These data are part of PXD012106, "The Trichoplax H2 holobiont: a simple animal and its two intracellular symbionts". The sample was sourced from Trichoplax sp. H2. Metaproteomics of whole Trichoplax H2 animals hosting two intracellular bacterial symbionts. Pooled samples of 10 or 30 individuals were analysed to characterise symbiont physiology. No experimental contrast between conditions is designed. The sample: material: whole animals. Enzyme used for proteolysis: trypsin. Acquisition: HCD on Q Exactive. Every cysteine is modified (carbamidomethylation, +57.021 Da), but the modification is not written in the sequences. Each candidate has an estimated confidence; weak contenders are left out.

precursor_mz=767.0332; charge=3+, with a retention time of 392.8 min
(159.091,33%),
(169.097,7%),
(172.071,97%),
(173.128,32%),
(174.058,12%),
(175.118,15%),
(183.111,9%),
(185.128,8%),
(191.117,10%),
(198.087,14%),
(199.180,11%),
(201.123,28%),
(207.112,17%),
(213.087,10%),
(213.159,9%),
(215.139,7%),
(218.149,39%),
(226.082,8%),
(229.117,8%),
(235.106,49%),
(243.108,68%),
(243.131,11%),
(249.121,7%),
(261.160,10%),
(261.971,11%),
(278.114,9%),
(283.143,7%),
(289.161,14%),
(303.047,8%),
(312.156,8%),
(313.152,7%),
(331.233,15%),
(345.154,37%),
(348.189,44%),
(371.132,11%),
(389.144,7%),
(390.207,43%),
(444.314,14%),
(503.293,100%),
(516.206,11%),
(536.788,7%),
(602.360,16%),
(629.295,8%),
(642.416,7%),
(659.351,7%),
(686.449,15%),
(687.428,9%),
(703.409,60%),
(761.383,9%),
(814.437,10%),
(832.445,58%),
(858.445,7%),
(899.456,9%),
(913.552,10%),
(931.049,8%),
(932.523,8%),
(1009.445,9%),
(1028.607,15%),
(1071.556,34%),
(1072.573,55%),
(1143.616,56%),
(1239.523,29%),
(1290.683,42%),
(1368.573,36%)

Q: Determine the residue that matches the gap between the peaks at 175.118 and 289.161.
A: gap=114.043; residue=asparagine (N); residue mass=114.043

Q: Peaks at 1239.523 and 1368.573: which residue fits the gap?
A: Peak-to-peak difference 129.050; matches glutamate (E), residue mass 129.043.

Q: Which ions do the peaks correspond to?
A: 175.12 y1 +R; 289.16 y2 +N; 390.21 y3 +T; 503.29 y4 +L; 602.36 y5 +V; 703.41 y6 +T; 832.45 y7 +E; 174.06 b1 +[Acetyl]-M; 516.21 b4 +DNL; 629.30 b5 +L; 1009.45 b8 +HQD; 1239.52 b10 +TE; 1368.57 b11 +E; 814.44 y7-18

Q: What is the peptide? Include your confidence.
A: [Acetyl]-MDNLLHQDTEEVETVLTNR
Probability correct: 0.99

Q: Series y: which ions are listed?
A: y1, y2, y3, y4, y5, y6 and y7.